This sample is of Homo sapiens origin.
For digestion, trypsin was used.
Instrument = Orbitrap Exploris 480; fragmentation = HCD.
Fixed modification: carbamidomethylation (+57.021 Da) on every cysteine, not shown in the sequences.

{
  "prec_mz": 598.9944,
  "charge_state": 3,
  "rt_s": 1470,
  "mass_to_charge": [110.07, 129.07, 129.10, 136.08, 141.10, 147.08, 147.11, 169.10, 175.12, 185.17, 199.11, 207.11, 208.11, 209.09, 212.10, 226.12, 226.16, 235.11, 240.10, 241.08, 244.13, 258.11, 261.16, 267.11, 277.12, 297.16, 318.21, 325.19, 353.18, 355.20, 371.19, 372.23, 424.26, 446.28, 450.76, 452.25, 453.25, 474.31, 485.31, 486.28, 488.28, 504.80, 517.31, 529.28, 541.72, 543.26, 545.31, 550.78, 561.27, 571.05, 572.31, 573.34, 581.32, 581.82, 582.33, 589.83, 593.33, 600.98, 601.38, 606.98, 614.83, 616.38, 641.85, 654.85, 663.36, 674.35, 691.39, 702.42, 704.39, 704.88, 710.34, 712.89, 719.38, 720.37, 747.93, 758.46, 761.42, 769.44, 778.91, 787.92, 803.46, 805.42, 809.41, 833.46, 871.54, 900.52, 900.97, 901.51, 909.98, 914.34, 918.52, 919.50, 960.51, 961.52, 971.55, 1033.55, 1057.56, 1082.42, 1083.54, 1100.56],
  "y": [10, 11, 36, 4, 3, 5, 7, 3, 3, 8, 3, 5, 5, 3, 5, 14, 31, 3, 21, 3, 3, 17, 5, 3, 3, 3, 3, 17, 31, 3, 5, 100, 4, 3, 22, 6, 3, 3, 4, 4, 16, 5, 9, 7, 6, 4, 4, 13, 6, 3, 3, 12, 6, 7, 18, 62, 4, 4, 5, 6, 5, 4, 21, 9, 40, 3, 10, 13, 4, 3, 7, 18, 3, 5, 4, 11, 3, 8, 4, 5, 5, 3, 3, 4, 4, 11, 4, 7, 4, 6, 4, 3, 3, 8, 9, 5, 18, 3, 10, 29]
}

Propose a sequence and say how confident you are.
* EQIVPKPEEEVAQK[+43.0058]K (prob. 85%)

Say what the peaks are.
y11++	663.36
y1-H2O	129.10
b3-H2O	353.18
y9	1100.56
b2-H2O	240.10
y12++	712.89
b2	258.11
y9++	550.78
y9-NH3	1083.54
y11-NH3++	654.85
y4	517.31
y13++	769.44
y1	147.11
internal PKPEEE	710.34
b4-H2O	452.25
b3	371.19
y10++	614.83
y14++	833.46
y5	616.38
internal KPE	355.20
y3	446.28
y2	318.21

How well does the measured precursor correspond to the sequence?
Using the theoretical m/z of 598.9914, one obtains an error of +5.0 ppm.

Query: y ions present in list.
y1, y2, y3, y4, y5, y9, y10, y11, y12, y13 and y14.

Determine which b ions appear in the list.
b2 and b3.